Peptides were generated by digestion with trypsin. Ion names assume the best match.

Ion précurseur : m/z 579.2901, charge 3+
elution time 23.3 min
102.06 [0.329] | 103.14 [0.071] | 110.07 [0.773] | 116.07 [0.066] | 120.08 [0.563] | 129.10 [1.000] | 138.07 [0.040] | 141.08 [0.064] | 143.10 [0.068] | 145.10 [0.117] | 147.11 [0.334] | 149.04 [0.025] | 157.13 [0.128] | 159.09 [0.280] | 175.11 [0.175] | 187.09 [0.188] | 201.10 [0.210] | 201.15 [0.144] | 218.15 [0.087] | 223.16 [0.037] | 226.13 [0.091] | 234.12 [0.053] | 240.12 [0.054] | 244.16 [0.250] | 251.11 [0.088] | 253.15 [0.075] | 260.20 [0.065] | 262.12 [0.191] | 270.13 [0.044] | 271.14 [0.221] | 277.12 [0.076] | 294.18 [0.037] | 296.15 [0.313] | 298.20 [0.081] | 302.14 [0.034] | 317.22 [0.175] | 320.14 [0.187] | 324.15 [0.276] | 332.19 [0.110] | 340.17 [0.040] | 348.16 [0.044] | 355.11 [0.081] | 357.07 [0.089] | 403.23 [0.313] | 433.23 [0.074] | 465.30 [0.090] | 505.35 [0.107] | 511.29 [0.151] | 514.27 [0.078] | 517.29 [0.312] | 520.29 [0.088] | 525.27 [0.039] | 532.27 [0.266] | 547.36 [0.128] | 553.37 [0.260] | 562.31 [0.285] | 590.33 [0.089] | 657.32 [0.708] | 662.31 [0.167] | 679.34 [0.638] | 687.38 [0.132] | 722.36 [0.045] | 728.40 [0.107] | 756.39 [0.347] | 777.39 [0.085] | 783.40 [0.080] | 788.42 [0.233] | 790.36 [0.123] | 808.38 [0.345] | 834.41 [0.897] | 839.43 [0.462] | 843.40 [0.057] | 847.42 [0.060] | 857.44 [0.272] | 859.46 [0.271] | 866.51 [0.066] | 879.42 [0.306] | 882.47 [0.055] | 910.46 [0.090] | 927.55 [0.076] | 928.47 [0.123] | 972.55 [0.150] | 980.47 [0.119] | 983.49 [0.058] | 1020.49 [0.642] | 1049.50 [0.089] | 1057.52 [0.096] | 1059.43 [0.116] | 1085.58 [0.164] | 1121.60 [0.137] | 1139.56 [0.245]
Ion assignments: {"218.15": "y2 +AK", "332.19": "y3 +N", "403.23": "y4 +A", "532.27": "y5 +E", "679.34": "y6 +F", "340.17": "y6++", "808.38": "y7 +E", "879.42": "y8 +A", "980.47": "y9 +T", "662.31": "y12++ +EDV", "657.32": "b6", "756.39": "b7 +V", "857.44": "b8 +T", "928.47": "b9 +A", "1057.52": "b10 +E", "129.10": "y1-H2O", "514.27": "y5-H2O", "525.27": "b5-NH3", "839.43": "b8-H2O", "910.46": "b9-H2O", "728.40": "a7", "348.16": "int. AEF", "102.06": "imm. E", "120.08": "imm. F"}
Peptide: KLNGEDVTAEFEANAK
Conf.: confident, 99%
Chemical formula: C74H118N20O28; Share of listed intensity explained: 39%; Bonds covered: 10 of 15; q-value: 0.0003